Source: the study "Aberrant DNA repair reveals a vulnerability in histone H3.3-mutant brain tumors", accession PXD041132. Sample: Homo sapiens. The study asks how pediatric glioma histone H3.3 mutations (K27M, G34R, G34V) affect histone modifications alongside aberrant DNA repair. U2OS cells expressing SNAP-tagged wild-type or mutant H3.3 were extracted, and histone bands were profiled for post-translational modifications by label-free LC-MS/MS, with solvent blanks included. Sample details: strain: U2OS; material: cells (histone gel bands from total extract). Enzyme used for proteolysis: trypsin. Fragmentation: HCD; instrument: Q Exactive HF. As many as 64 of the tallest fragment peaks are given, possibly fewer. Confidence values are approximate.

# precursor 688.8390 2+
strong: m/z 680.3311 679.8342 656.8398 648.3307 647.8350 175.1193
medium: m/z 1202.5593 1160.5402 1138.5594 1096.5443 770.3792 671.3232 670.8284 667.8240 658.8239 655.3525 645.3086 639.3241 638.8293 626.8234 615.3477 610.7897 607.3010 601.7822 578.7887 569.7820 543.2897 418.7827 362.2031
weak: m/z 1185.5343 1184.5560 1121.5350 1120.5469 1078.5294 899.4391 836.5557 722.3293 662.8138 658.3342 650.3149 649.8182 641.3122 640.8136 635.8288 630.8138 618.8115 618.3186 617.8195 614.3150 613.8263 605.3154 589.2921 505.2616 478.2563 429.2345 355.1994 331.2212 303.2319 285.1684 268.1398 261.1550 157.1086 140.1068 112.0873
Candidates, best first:
#1 QRLQEDEM[+15.9949]RR (high, 99%)
Calculated mass: 1375.6626 Da | Precursor error: +0.6 ppm | Explained intensity: 52% | Bonds covered: 6 of 9 | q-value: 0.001 | Protein: UBX domain-containing protein 1 (UBXN1, Q04323) | Protein positions: 136-145 | Taxon: Homo sapiens | Precursor neutral mass: 1375.663 Da | Order taken from the database: Q1-R2, L3-E5
Fragment matches: {"656.8398": "prec-CH4SO++", "175.1193": "y1", "680.3311": "prec-NH3++", "679.8342": "prec-H2O++", "770.3792": "b6", "1138.5594": "b9-CH4SO", "1202.5593": "b9", "607.3010": "y4", "655.3525": "b5", "601.7822": "b9++", "1184.5560": "b9-H2O", "331.2212": "y2", "1185.5343": "b9-NH3", "285.1684": "b2", "478.2563": "y3", "268.1398": "b2-NH3", "589.2921": "y4-H2O", "722.3293": "y5", "157.1086": "y1-H2O", "112.0873": "R-NH3 immonium"}